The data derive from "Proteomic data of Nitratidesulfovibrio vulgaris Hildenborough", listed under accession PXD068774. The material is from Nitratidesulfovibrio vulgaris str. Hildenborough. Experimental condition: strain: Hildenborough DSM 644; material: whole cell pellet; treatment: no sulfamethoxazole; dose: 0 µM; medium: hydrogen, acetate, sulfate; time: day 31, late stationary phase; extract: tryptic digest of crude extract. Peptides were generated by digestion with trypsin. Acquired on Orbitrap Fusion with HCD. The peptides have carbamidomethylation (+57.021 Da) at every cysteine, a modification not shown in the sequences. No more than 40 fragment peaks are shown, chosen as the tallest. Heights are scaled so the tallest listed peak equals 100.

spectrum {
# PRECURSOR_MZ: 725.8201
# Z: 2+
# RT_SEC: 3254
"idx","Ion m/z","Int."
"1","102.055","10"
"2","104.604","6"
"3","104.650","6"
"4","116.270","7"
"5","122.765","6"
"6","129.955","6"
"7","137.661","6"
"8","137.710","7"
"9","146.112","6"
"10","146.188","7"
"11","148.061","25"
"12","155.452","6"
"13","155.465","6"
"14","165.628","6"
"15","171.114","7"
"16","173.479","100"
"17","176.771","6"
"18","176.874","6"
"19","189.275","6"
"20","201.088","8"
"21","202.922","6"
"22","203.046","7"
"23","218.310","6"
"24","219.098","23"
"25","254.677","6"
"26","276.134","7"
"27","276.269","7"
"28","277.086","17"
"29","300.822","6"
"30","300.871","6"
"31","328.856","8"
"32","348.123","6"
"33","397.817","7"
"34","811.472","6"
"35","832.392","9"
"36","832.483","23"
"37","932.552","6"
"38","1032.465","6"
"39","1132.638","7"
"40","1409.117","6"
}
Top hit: FQLGEDAAAEEAAE 90%
Calculated monoisotopic mass: 1449.6260 Da | Cleavages seen: 5 of 13 | From protein: Elongation factor Ts (tsf, Q72DQ6) | Protein's organism: Nitratidesulfovibrio vulgaris
Marked peaks: 148.061 y(1); 219.098 y(2); 102.055 immonium E; 832.392 b(8); 201.088 y(2)-H2O; 276.134 b(2); 1032.465 b(10)